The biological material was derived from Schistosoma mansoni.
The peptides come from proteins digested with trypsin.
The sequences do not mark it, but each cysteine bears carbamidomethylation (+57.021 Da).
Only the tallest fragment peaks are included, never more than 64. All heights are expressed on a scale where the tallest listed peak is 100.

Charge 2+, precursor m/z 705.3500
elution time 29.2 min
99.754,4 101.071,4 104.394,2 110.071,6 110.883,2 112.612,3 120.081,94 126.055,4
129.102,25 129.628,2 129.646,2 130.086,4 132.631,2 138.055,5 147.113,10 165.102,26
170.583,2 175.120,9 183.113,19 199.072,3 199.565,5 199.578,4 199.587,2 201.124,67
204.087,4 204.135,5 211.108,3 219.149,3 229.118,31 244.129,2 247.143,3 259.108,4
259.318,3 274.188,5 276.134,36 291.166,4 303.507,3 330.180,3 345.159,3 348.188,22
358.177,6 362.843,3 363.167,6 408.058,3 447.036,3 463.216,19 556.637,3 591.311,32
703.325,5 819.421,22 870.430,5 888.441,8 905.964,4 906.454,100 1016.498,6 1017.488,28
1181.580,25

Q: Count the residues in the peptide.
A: The peptide is 13 residues long.

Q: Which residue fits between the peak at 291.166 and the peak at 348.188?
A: The difference is 57.022, which corresponds to glycine (G), residue mass 57.021.

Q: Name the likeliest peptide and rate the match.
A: EVFQSIDKDGSGK (0.99)

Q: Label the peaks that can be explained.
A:
  147.113 y1
  204.135 y2
  291.166 y3
  348.188 y4
  463.216 y5
  591.311 y6
  819.421 y8
  906.454 y9
  1181.580 y11
  229.118 b2
  129.102 y1-H2O
  130.086 y1-NH3
  330.180 y4-H2O
  345.159 y7-NH3++
  888.441 y9-H2O
  1016.498 y10-H2O
  1017.488 y10-NH3
  211.108 b2-H2O
  358.177 b3-H2O
  201.124 a2
  219.149 internal-VF-CO
  244.129 internal-DK
  247.143 internal-VF
  276.134 internal-FQ
  363.167 internal-FQS
  101.071 imm. Q
  120.081 imm. F

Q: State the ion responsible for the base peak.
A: m/z 906.454 is identified as y9, representing the last 9 residues (SIDKDGSGK), charge 1+.

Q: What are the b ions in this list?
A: b2.